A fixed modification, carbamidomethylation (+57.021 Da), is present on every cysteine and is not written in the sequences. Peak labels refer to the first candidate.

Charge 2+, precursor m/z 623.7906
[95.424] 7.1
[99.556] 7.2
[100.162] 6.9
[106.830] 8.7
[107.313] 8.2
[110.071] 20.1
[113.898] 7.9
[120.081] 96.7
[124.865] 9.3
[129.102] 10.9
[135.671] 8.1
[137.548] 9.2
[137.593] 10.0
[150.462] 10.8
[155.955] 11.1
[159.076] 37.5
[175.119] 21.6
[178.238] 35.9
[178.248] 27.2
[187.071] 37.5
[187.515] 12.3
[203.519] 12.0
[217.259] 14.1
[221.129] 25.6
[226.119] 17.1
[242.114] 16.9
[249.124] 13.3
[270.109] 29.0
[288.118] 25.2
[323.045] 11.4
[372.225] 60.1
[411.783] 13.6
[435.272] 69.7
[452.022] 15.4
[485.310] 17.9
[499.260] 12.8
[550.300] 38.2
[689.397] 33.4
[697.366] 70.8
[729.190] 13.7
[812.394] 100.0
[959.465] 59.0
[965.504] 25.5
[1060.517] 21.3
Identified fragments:
y6: 812.394
Imm-F: 120.081
y5: 697.366
y3: 435.272
y7: 959.465
y4: 550.300
a2: 159.076
b2: 187.071
b3-H2O: 270.109
int TF-CO: 221.129
b3: 288.118
y1: 175.119
y8: 1060.517
int TF: 249.124
First choice: DATFDFDLFR - very strong
PTMs: none | Chemical formula: C58H79N13O18 | Explained intensity: 58% | Measured neutral mass: 1245.567 Da | Residues the ladder does not order: D1-A2, L8-F9

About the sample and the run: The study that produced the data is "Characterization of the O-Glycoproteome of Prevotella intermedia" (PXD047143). This one is from Prevotella intermedia ATCC 25611 = DSM 20706. Recorded for this sample: strain: ATCC 25611. Enzyme: trypsin. Precursors were fragmented using HCD; instrument: Orbitrap Fusion Lumos.